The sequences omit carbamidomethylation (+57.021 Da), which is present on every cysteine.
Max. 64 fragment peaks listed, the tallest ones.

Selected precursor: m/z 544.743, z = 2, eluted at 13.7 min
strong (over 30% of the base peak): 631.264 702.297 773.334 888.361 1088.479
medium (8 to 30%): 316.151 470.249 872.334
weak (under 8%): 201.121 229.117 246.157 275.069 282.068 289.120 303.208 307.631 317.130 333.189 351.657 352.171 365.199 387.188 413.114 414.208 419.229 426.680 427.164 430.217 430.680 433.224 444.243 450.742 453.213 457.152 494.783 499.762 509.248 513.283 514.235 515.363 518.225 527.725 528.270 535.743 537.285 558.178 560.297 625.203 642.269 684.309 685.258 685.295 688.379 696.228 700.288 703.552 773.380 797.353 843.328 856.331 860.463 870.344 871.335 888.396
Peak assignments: none
Best match: no confident match
Neutral mass: 1087.471 Da

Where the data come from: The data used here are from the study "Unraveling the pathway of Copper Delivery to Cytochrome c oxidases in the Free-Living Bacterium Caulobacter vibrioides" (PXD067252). Taxonomy: Caulobacter vibrioides NA1000. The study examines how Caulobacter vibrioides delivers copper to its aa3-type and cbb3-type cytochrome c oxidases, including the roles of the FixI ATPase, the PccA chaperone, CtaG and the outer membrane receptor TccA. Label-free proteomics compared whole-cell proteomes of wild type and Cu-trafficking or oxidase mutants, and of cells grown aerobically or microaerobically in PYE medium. Experimental condition: strain: NA1000; material: whole cells. enzyme=trypsin. Data were collected on timsTOF Pro.